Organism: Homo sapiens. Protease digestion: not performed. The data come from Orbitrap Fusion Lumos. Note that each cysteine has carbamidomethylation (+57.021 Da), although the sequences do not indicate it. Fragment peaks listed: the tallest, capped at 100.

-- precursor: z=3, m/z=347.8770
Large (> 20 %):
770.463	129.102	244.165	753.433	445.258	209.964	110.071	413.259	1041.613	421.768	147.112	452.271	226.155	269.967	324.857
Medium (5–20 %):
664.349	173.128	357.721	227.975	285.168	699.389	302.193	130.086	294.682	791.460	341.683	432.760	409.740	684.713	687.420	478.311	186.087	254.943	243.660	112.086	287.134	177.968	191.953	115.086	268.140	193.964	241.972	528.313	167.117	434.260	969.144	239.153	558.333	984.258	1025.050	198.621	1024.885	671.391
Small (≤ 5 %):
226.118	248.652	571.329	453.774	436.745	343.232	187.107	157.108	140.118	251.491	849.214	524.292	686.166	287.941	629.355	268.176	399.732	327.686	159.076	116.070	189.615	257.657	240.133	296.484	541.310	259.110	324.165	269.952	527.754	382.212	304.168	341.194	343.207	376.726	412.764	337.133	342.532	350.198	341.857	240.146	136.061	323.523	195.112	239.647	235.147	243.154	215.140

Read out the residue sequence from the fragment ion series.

Neutral mass 1040.609 Da (precursor m/z 347.8770, 3+).

y ions, from the C-terminus, starting at water plus a proton (19.018):
y1 147.112: +128.094 = K
y2 244.165: +97.053 = P
y3 343.232: +99.067 = V
y5 528.313: +185.081 = possibly A + N, or G + Q (order not shown)
y6 629.355: +101.042 = T
Mass difference, last y ion to MH+: 412.26 = an unread stretch

b ladder, starting at 1.007 for a proton, read from the N-terminus:
b2 285.168: +284.161 = possibly Q + R (order not shown)
b3 413.259: +128.091 = K
b5 571.329: +158.070 = possibly A + S, or G + T (order not shown)
b6 699.389: +128.060 = Q
MH+ - H2O - last b ion: 324.22 = an unread stretch

The complement of y 528.313 lies 57.02 from b 571.329: G

Sequence with mass gaps: <gap 284.161>KTGQVPK.

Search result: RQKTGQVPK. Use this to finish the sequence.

284.161: RQ, 284.160 by calculation
Peptide mass: 1040.609 Da (calculated).

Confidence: 99%
Marked peaks: y1 at 147.11; y2 at 244.17; y3 at 343.23; y5 at 528.31; y6 at 629.36; b2 at 285.17; b3 at 413.26; b4++ at 257.66; b5 at 571.33; b6 at 699.39; b6++ at 350.20; b7++ at 399.73; y1-H2O at 129.10; y1-NH3 at 130.09; y2-H2O at 226.16; y8-H2O++ at 434.26; b2-NH3 at 268.14; b3-NH3++ at 198.62; b4-H2O++ at 248.65; b6-H2O++ at 341.19; b6-NH3++ at 341.68; a6 at 671.39; parent at 1041.61; int TGQ at 287.13; Imm-R-NH3 at 112.09